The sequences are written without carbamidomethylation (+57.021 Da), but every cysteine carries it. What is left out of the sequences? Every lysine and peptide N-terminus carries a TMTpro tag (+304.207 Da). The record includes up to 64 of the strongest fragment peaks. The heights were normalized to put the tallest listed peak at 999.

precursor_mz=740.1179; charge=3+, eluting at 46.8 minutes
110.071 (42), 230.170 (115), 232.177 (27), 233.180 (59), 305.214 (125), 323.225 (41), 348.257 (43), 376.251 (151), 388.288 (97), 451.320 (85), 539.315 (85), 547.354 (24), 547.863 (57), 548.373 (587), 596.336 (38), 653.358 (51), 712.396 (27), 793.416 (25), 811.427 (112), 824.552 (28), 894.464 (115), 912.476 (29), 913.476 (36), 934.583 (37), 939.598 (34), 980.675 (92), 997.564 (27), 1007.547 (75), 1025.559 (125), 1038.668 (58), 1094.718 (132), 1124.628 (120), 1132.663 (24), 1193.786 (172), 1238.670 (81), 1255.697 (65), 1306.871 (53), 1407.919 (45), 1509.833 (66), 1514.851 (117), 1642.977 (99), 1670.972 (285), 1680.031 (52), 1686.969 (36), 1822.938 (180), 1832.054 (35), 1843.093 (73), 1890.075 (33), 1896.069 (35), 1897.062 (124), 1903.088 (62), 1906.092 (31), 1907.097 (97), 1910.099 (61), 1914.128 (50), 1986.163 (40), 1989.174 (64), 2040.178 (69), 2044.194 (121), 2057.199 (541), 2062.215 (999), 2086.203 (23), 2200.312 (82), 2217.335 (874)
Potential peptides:
1) AYGGSATIVNKPK (confidence 99%)
Calculated monoisotopic mass: 2217.3303 Da; Mass error: +0.7 ppm; Protein match: Transmembrane and coiled-coil domain family 3 (Tmcc3, A0ABK0LNJ4); Residues: 282-294; Organism: Rattus norvegicus; Precursor neutral mass: 2217.332 Da; Order not shown by the fragments: S5-A6
Fragment assignments:
ion	m/z
tag ion	305.214
a1	348.257
b1	376.251
y1	451.320
b2	539.315
y4(2+)	547.863
y2	548.373
b3	596.336
b4	653.358
b6-H2O	793.416
b6	811.427
b7-H2O	894.464
b7	912.476
y3	980.675
a8	997.564
b8-H2O	1007.547
b8	1025.559
y4	1094.718
b9	1124.628
y5	1193.786
b10	1238.670
y6	1306.871
y7	1407.919
a11	1642.977
b11	1670.972
y11	1680.031
y12	1843.093

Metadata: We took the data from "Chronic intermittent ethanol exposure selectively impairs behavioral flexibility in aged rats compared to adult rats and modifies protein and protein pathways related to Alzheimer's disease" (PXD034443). Biological source: Rattus norvegicus. The sample: material: hippocampus; time: young adult (8 weeks old at start); tmt mix: ethanol gavage and water gavage rats; fraction: 17. enzyme=trypsin. Instrument: Q Exactive HF.